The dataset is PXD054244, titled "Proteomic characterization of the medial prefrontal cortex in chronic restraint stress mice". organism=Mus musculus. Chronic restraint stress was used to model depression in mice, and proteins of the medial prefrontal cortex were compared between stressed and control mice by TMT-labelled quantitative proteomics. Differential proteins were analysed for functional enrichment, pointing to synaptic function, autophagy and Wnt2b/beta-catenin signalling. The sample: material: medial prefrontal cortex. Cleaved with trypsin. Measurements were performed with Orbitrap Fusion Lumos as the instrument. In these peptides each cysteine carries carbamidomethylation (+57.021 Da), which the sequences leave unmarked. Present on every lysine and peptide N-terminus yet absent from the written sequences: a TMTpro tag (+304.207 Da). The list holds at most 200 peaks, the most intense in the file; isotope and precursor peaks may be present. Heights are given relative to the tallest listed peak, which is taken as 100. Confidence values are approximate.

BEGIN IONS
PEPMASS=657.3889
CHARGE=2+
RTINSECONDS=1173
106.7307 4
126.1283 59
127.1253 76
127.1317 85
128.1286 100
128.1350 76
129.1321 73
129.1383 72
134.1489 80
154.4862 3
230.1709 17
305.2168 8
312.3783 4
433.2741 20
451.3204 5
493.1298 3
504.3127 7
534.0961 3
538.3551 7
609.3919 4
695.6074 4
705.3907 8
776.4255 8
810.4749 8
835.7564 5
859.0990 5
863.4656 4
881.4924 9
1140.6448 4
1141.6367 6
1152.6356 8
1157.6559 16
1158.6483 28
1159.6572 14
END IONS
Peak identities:
- 126.1283: tag reporter
- 127.1253: tag reporter
- 127.1317: tag reporter
- 128.1286: tag reporter
- 128.1350: tag reporter
- 129.1321: tag reporter
- 129.1383: tag reporter
- 134.1489: tag reporter
- 305.2168: cleaved tag
- 433.2741: b(1)
- 451.3204: y(1)
- 504.3127: b(2)
- 538.3551: y(2)
- 609.3919: y(3)
- 705.3907: b(4)
- 776.4255: b(5)
- 810.4749: y(5)
- 863.4656: b(6)
- 881.4924: y(6)
Ranked matches: {"QASNASK": "95%"}
Modifications: only the fixed ones; Elemental formula: C43[13C]14H98N12[15N]4O18; Mass error: +2.8 ppm; Explained intensity: 85%; Bonds covered: 5 of 6; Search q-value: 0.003; Protein: XK-related protein 4 (Xkr4, Q5GH67); Location: 212-218; Taxon: Mus musculus